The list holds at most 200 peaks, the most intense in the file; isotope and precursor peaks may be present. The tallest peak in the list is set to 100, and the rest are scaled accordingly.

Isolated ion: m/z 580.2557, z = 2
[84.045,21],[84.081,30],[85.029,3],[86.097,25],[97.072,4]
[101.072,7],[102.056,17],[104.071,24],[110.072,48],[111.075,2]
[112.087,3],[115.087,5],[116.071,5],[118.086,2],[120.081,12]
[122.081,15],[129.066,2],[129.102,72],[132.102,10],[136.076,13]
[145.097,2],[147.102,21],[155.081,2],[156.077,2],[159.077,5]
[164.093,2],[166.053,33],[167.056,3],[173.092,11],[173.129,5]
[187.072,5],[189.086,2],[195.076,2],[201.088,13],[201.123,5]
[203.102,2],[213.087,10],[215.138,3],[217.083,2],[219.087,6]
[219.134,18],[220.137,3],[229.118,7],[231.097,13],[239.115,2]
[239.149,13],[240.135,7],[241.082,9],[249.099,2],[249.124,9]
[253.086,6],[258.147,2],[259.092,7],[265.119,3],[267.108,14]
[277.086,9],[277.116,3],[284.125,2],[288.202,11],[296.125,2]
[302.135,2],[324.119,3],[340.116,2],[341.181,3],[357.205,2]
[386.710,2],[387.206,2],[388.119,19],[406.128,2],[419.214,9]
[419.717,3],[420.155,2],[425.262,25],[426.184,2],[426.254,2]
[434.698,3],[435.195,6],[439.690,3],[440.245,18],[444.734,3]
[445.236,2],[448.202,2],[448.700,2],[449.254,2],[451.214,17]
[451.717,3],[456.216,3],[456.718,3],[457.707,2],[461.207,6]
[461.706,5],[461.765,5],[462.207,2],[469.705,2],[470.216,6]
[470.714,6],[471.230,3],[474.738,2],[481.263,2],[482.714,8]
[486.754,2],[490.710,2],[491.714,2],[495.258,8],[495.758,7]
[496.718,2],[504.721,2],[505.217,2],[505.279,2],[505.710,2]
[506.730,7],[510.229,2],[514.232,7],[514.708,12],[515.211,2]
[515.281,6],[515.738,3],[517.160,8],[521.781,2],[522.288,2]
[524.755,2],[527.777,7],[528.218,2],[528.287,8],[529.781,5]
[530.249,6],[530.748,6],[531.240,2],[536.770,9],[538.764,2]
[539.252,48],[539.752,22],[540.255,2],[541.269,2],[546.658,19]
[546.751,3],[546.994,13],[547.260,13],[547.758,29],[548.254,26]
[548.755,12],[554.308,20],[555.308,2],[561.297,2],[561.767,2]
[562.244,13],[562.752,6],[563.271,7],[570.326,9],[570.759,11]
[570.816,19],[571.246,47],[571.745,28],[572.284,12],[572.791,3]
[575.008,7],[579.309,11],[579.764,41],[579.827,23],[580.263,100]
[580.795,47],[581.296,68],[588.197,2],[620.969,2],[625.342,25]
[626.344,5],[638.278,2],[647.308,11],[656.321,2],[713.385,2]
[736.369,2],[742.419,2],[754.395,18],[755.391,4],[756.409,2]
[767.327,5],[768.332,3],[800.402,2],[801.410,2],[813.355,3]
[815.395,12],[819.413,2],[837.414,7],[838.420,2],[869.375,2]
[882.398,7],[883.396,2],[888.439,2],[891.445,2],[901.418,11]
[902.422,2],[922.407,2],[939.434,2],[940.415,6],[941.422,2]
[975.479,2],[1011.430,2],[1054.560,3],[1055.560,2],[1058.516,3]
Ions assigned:
* 84.045 = E-H2O immonium
* 86.097 = L/I immonium
* 102.056 = a1+
* 110.072 = H immonium
* 111.075 = H immonium M+1
* 112.087 = R-NH3 immonium
* 132.102 = y1+
* 231.097 = a2+
* 241.082 = b2-H2O+
* 259.092 = b2+
* 288.202 = y2+
* 388.119 = b3-H2O+
* 406.128 = b3+
* 419.214 = y7-CH4SO++
* 419.717 = y7-CH4SO++ M+1
* 425.262 = y3+
* 451.214 = y7++
* 451.717 = y7++ M+1
* 505.710 = b8-H2O++
* 506.730 = y8-H2O++
* 514.708 = b8++
* 515.211 = b8++ M+1
* 515.738 = y8++
* 517.160 = b4-H2O+
* 548.254 = prec-CH4SO++
* 548.755 = prec-CH4SO++ M+1
* 554.308 = y4+
* 555.308 = y4+ M+1
* 571.246 = prec-H2O++
* 571.745 = prec-H2O++ M+1
* 588.197 = b5-H2O+
* 625.342 = y5+
* 626.344 = y5+ M+1
* 736.369 = y6-H2O+
* 754.395 = y6+
* 901.418 = y7+
* 902.422 = y7+ M+1
Top candidate: EEM[+15.9949]EAEHRL
P(correct): 0.99
PTMs: oxidation on M3 | Monoisotopic mass: 1158.4975 Da | Share of listed intensity explained: 27% | Cleavages seen: 8 of 8 | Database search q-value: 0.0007 | From protein: DNA polymerase delta catalytic subunit (POLD1, P28340) | Observed mass: 1158.497 Da | Order not shown by the fragments: none

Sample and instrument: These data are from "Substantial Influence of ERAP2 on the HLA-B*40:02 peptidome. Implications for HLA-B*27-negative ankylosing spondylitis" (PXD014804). The sample analysed here came from Homo sapiens. No protease digestion was performed before the peptides were measured. Spectra were acquired by HCD fragmentation; the instrument was Q Exactive.